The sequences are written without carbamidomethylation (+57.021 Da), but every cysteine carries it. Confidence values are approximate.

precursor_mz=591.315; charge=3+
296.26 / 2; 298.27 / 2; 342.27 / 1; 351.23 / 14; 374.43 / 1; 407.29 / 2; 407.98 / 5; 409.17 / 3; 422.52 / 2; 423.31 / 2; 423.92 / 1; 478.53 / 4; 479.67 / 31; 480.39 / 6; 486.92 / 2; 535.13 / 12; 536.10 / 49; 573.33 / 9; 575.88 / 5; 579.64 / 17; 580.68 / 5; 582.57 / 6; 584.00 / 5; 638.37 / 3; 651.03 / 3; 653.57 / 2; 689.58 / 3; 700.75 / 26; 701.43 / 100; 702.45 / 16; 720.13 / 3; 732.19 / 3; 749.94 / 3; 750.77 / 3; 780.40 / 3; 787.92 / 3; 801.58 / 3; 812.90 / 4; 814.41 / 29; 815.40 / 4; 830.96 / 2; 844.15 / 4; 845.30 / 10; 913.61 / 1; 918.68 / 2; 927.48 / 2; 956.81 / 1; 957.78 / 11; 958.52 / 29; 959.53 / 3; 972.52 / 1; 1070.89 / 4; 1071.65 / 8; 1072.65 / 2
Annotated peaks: 701.43 = y_6, 351.23 = y_6^2, 814.41 = y_7, 407.98 = y_7^2, 927.48 = y_8, 651.03 = y_11^2, 801.58 = y_13^2, 845.30 = b_7, 423.31 = b_7^2, 958.52 = b_8, 479.67 = b_8^2, 1071.65 = b_9, 536.10 = b_9^2, 575.88 = b_10-H2O^2, 702.45 = y_6 isotope, 815.40 = y_7 isotope, 959.53 = b_8 isotope, 1072.65 = b_9 isotope
Candidate: VADWIM[Oxidation]ILLPDDVQK
Confidence: 99%
Calculated monoisotopic mass: 1770.9226 Da; Explained intensity: 66%; Cleavages seen: 5 of 14; Order not shown by the fragments: V1-A2, D3-W4, I5-I7, P10-K15

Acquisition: Species listed for the study: Synechococcus sp. and Picosynechococcus sp. PCC 7002. Recorded for this sample: strain: PCC 7002; material: cells; medium: A+ medium, 37 °C, continuous light; treatment: biotin-phenol 2.5 mM 30 min then H2O2 10 mM 1 min (APEX2 labelling); extract: streptavidin enrichment of biotinylated proteins, on-bead trypsin digest. The enzyme used for digestion was trypsin. Instrument used: Q Exactive HF-X. Fragment m/z values are accurate only to about 0.5.